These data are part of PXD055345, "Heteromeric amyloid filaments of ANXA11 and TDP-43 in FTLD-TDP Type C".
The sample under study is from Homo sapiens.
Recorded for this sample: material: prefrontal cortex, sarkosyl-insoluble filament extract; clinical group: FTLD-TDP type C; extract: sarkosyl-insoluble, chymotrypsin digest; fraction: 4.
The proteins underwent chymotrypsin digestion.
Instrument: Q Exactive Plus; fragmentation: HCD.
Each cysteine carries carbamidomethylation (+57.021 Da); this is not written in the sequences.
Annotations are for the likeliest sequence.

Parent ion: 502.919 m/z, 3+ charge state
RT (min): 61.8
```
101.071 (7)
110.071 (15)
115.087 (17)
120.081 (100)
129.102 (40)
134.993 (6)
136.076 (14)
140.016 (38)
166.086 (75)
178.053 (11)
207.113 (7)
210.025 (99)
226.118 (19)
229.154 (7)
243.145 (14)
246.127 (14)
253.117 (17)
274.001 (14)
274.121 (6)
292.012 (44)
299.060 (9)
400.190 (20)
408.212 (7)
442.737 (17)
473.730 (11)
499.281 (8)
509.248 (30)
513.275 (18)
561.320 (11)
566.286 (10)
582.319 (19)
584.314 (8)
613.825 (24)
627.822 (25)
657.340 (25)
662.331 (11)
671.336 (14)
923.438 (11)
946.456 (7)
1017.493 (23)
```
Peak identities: 166.09 is y1, 253.12 is y2, 923.44 is y8, 400.19 is b3, 513.28 is b4, 584.31 is b5, 442.74 is b8^2, 499.28 is b9^2, 627.82 is b11^2, 662.33 is b12-H2O^2, 101.07 is imm Q, 120.08 is imm F
Rank 1: RQDIASGRLPCSF, very strong, 99%
Elemental formula: C63H103N21O20S
Monoisotopic mass: 1505.7409 Da
Explained intensity: 36%
Bond coverage: 7 of 12
Species: Homo sapiens
Measured neutral mass: 1505.735 Da